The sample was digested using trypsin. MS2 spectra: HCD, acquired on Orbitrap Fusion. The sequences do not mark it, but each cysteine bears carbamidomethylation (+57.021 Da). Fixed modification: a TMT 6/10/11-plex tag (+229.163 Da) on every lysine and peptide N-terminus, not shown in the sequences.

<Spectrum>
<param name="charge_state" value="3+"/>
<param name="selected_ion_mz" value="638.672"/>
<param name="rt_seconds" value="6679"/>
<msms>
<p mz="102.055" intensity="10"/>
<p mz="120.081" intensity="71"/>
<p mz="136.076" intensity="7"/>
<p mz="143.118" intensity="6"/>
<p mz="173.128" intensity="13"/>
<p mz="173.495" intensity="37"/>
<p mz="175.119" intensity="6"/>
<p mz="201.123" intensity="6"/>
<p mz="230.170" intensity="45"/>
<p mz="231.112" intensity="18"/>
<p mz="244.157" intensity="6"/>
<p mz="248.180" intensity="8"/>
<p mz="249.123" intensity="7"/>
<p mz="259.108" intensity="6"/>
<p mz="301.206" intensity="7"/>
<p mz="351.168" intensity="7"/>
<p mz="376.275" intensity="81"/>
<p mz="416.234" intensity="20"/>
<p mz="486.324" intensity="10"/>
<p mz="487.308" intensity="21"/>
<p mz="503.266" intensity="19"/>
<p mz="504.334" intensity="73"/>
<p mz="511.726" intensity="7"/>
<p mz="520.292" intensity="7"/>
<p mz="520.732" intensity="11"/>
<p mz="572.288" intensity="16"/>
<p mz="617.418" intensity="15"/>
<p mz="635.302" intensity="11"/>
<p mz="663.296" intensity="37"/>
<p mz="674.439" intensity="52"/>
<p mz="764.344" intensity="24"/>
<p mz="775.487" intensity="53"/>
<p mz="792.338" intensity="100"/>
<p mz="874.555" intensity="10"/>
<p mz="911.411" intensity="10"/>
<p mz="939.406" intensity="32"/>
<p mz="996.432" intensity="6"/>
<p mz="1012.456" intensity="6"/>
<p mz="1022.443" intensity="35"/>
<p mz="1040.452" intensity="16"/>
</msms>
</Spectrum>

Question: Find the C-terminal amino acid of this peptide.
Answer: It is lysine (K).

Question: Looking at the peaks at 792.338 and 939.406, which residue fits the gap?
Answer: Taking the difference yields 147.068, in agreement with phenylalanine (F), residue mass 147.068.

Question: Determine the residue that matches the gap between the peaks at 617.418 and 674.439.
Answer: A gap of 57.021 fits glycine (G), residue mass 57.021.

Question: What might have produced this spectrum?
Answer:
#1 ADSCEFTVTGLQK, probability 0.99

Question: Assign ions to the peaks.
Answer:
mz,ion
102.055,imm. E
120.081,imm. F
173.128,int(TV-CO)
201.123,int(TV)
230.170,tag ion
231.112,int(FT-H2O)
244.157,y2-NH3²⁺
249.123,int(FT)
301.206,b1
376.275,y1
416.234,b2
486.324,y2-H2O
487.308,y2-NH3
503.266,b3
504.334,y2
617.418,y3
635.302,a4
663.296,b4
674.439,y4
764.344,a5
775.487,y5
792.338,b5
874.555,y6
911.411,a6
939.406,b6
1012.456,a7
1022.443,b7-H2O
1040.452,b7

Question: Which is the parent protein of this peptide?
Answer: Titin (A0A480SN35), residues 7918 to 7930 (shared; other genes: 18).

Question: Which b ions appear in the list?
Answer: b1, b2, b3, b4, b5, b6 and b7.